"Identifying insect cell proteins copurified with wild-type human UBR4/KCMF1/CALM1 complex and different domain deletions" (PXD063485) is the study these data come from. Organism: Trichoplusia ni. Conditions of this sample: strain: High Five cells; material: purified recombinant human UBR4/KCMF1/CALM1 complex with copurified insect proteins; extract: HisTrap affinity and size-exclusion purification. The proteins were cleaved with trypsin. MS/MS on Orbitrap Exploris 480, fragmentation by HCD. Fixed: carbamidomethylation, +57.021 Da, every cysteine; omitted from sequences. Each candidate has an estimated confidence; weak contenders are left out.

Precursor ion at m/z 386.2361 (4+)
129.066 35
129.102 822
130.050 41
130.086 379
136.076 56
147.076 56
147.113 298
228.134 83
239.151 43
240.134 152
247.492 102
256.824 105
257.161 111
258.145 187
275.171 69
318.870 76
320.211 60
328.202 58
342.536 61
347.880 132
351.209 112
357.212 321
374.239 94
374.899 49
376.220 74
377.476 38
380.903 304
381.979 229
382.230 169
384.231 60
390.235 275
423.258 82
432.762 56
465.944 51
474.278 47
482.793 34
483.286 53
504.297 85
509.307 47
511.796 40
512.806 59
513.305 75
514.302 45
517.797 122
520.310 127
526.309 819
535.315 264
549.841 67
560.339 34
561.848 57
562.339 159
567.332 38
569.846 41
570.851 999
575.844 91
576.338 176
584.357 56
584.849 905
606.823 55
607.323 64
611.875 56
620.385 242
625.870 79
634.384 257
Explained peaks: 147.113 (y1 +K), 275.171 (y2 +Q), 374.239 (y3 +V), 560.339 (y5 +SV), 320.211 (b5 2+), 256.824 (b6 3+ +E), 328.202 (b8 3+ +LT), 535.315 (b9 2+ +S), 357.212 (b9 3+), 584.849 (b10 2+ +V), 390.235 (b10 3+), 634.384 (b11 2+ +V), 423.258 (b11 3+), 465.944 (b12 3+ +Q), 129.102 (y1-H2O), 130.086 (y1-NH3), 257.161 (y2-H2O), 258.145 (y2-NH3), 376.220 (b6-NH3 2+), 432.762 (b7-NH3 2+), 482.793 (b8-H2O 2+), 483.286 (b8-NH3 2+), 526.309 (b9-H2O 2+), 575.844 (b10-H2O 2+), 576.338 (b10-NH3 2+), 625.870 (b11-NH3 2+), 381.979 (prec-NH3 4+), 228.134 (int. VQ), 382.230 (prec-NH3 4+ iso1)
Proposed peptides:
- GRRIRELTSVVQK, 99%
PTMs: none
Formula: C65H120N24O19
Error: -0.6 ppm
Bonds covered: 7 of 12
Stretches of unproven order: G1-R5, L7-T8